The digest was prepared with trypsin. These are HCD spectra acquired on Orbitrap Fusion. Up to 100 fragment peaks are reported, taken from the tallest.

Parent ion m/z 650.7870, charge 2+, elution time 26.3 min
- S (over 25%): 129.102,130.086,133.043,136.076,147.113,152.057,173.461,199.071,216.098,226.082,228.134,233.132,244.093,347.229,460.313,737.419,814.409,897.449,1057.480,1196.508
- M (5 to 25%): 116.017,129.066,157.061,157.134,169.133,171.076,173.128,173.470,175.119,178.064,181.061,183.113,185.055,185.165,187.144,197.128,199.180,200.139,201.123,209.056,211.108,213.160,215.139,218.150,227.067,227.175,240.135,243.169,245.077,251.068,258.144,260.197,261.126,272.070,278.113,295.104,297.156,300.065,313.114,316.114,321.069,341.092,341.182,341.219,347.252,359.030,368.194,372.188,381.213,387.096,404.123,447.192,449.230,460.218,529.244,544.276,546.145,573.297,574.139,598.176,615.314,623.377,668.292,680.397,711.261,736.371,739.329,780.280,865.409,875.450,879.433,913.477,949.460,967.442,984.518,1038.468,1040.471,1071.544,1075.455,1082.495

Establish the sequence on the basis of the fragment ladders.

From precursor m/z 650.7870 and charge 2+, the neutral mass comes to 1299.559 Da.

The y ladder begins at 19.018 (water plus a proton) and is read from the C-terminus:
y1 147.113: +128.095 = K
y2 260.197: +113.084 = L/I
y3 347.229: +87.032 = S
y4 460.313: +113.084 = L/I
y5 623.377: +163.064 = Y
y6 680.397: +57.020 = G
y7 737.419: +57.022 = G
y8 897.449: +160.030 = C(+57.02)
y9 1057.480: +160.031 = C(+57.02)
How far from the last y ion to MH+? 243.09 = a gap, perhaps D + Q, or E + N, or G + W

From a start of one proton (1.007), the b ions read from the N-terminal end:
b2 244.093: +243.086 = a gap, perhaps D + Q, or E + N, or G + W
b3 404.123: +160.030 = C(+57.02)

These steps get as far as {243.086}C(cam)C(cam)GGYLSLK, leaving the gaps open. Each L may be isoleucine.

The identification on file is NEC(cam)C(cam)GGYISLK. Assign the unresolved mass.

243.086 Da is NE, whose residues add up to 243.086.
Total: 1299.559 Da calculated, 1299.559 Da from the precursor.

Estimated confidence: firm
Peak labels: 129.102 -> y1-H2O+; 130.086 -> y1-NH3+; 133.043 -> imm. C(cam); 136.076 -> imm. Y; 147.113 -> y1+; 173.128 -> int(IS-CO); 183.113 -> int(IS-H2O); 201.123 -> int(IS); 216.098 -> a2+; 226.082 -> b2-H2O+; 227.067 -> b2-NH3+; 243.169 -> y2-NH3+; 244.093 -> b2+; 260.197 -> y2+; 278.113 -> int(GGY); 321.069 -> int(C(cam)C(cam)); 347.229 -> y3+; 387.096 -> b3-NH3+; 404.123 -> b3+; 449.230 -> y8++; 460.313 -> y4+; 529.244 -> y9++; 546.145 -> b4-H2O+; 623.377 -> y5+; 680.397 -> y6+; 737.419 -> y7+; 879.433 -> y8-H2O+; 897.449 -> y8+; 1057.480 -> y9+
Looks chimeric with: LNSAAAQVYYAK/2 at m/z 649.84, with 218.150 -> y2+; 228.134 -> b2+; 381.213 -> y3+; 544.276 -> y4+; 913.477 -> y8+; 984.518 -> y9+; 1071.544 -> y10+